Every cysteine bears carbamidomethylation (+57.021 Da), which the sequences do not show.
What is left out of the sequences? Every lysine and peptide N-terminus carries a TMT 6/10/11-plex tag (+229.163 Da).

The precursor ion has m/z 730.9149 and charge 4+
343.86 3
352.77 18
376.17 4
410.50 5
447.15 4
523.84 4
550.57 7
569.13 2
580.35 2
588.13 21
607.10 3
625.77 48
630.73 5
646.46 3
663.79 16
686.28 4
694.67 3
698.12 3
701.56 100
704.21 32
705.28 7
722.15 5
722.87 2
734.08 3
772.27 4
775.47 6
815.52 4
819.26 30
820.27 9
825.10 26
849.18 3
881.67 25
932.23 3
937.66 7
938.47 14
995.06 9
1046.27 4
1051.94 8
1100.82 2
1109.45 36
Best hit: FALNHPELVEGLVLINIDPCAK
Match confidence: 0.99
Mods: only the fixed ones; Precursor mass error: +0.2 ppm; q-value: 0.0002; Protein: Protein NDRG3 (Ndrg3, Q9QYF9); Location: 147-168; Neutral mass: 2919.630 Da
Matched peaks:
376.17 y1
447.15 y2
607.10 y3
704.21 y4
352.77 y4++
819.26 y5
932.23 y6
523.84 y7++
580.35 y8++
625.77 b9++
775.47 b12++
881.67 b14++
938.47 b15++
995.06 b16++
1051.94 b17++
1109.45 b18++
825.10 b13++ or y20+++
705.28 y4 isotope
820.27 y5 isotope

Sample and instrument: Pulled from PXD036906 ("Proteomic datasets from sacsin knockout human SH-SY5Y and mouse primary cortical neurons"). Sample: Mus musculus. The study asks how loss of sacsin, the protein mutated in the inherited cerebellar ataxia ARSACS, causes cellular deficits. Sacsin knockout and wild type human SH-SY5Y cells and mouse primary cortical neurons were profiled by proteome, phosphoproteome, kinome and surfaceome analyses. The single run here is a TMT-multiplexed primary neuron proteome search result that combines both genotypes. Proteolysis: trypsin. Ions fragmented via CID. Fragment m/z values are accurate only to about 0.5.